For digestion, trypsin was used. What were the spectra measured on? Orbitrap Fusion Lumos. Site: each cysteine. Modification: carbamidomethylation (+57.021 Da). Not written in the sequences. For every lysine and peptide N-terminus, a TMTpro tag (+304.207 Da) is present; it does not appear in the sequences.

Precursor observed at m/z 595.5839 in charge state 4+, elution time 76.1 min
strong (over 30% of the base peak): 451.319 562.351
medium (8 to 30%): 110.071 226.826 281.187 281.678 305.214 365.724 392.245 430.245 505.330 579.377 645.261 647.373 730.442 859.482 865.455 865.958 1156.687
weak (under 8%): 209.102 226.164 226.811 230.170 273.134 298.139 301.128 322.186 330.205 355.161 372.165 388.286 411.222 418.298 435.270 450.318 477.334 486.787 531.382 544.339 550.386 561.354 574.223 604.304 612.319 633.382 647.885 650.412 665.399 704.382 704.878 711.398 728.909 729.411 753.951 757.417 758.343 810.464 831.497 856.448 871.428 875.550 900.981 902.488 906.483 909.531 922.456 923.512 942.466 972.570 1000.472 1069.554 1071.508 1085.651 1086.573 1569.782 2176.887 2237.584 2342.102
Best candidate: SLGPAELLAHYGTDAQK, firm, 99%
Modifications: only the fixed ones; Formula: C94[13C]14H173N23[15N]4O32; Precursor mass error: -1.1 ppm; Intensity explained: 73%; Backbone bonds with an ion: 14 of 16; Protein match: Acyl-coenzyme A dehydrogenase (Bd2174, Q6ML47); Organism: Bdellovibrio bacteriovorus; Neutral mass: 2378.306 Da; Order taken from the database: P4-A5, T13-D14
Peak assignments:
* 110.071 = immonium H
* 209.102 = int AH
* 226.164 = y1++
* 273.134 = int HY-CO
* 281.678 = y2-NH3++
* 298.139 = int PAE
* 301.128 = int HY
* 305.214 = intact tag
* 322.186 = int LAH
* 355.161 = int GPAE
* 372.165 = int AHY
* 392.245 = b1
* 411.222 = int PAEL
* 435.270 = int LLAH
* 451.319 = y1
* 477.334 = a2
* 505.330 = b2
* 544.339 = b3-H2O
* 562.351 = b3
* 579.377 = y2
* 612.319 = y8++
* 633.382 = y3-NH3
* 647.373 = b10++
* 650.412 = y3
* 704.382 = y10++
* 704.878 = y10++ iso1
* 728.909 = b11++
* 729.411 = b11++ iso1
* 730.442 = b5
* 757.417 = b12++
* 856.448 = b14-H2O++
* 859.482 = b6
* 865.455 = b14++
* 865.958 = b14++ iso1
* 900.981 = b15++
* 906.483 = y6-NH3
* 923.512 = y6
* 972.570 = b7
* 1069.554 = y7-NH3
* 1085.651 = b8
* 1086.573 = y7
* 1156.687 = b9